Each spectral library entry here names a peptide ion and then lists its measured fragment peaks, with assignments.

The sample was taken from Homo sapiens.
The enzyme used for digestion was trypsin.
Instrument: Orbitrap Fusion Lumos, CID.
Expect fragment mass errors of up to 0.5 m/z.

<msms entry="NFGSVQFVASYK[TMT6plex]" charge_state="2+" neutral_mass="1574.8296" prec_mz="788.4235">
<mass_to_charge>376.4 377.3 487.3 503.3 505.3 539.4 540.3 616.4 617.4 626.5 627.4 638.6 665.6 697.5 698.5 722.6 732.1 735.5 745.2 746.2 747.1 753.1 756.3 757.0 759.0 762.3 763.4 764.4 765.0 765.8 767.9 769.4 770.9 771.5 772.6 777.3 780.1 796.6 797.6 849.5 862.5 863.4 879.6 880.5 891.5 926.7 933.6 934.5 939.2 943.6 944.6 951.5 960.6 966.8 995.8 1038.6 1047.7 1071.7 1072.7 1074.8 1171.7 1183.6 1201.7 1315.8</mass_to_charge>
<relInt>33 7 7 8 5 22 10 6 8 29 18 7 12 44 41 5 8 6 6 10 6 13 13 100 24 9 14 7 16 48 7 11 6 10 7 10 26 17 19 6 13 12 9 20 6 6 9 9 10 14 21 8 5 8 10 8 9 15 30 7 8 10 9 7</relInt>
<annotation>"y1" "y1 isotope" "b5-H2O" "" "b5" "y2" "y2 isotope" "b6-NH3" "" "y3" "" "" "" "y4" "" "y11-H2O 2+" "" "" "" "" "" "" "" "" "" "" "b7-NH3" "b7-NH3 isotope" "" "" "" "" "" "" "" "" "" "y5" "" "" "b8-NH3" "" "b8" "" "" "y6-NH3" "b9-NH3" "" "" "y6" "" "" "" "" "" "" "" "y7" "" "" "" "b11-NH3" "" ""</annotation>
</msms>
Estimated confidence: secure, 99%